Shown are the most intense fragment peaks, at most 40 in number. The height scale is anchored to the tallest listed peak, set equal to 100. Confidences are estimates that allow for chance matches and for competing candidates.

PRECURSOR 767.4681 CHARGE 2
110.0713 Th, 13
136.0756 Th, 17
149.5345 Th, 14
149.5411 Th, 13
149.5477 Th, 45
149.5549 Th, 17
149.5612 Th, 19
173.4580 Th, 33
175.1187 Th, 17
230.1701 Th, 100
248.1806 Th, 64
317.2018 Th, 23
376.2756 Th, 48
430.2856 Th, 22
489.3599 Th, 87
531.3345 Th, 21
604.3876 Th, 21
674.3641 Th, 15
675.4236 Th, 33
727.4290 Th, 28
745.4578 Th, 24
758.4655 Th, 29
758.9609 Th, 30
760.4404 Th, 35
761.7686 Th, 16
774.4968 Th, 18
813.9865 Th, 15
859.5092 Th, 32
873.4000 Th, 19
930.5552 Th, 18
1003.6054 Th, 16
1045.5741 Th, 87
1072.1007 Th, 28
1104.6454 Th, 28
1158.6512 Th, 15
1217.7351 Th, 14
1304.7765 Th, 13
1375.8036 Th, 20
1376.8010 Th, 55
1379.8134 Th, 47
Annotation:
230.1701  whole tag
489.3599  y2+
1045.5741  b8+
376.2756  y1+
760.4404  b5+
675.4236  y4+
859.5092  b6+
758.9609  prec-H2O++ 13C
758.4655  prec-H2O++
1104.6454  y8+
317.2018  b1+
430.2856  b2+
604.3876  y3+
531.3345  b3+
774.4968  y5+
1003.6054  y7+
1158.6512  b9+
1217.7351  y9+
Suggested sequence: [TMT6plex]-SLTTQVADLK[TMT6plex]
Confidence: 0.99
Modifications: a TMT 6/10/11-plex tag on the N-terminus and a TMT 6/10/11-plex tag on K10; Elemental formula: C62[13C]8H122N14[15N]2O21; Calculated monoisotopic mass: 1532.9180 Da; Error: +2.4 ppm; Backbone bonds with an ion: 8 of 9; From protein: Centriole and centriolar satellite protein OFD1 (OFD1, O75665); Location: 534-543; Taxon: Homo sapiens; Observed mass: 1532.922 Da; Order taken from the database: T4-Q5

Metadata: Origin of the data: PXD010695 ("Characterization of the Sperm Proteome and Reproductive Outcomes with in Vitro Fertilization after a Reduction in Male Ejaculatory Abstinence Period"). Taxon: Homo sapiens. Recorded for this sample: material: sperm from semen; clinical group: normal. Enzyme used for proteolysis: trypsin. Measured on Orbitrap Fusion (HCD).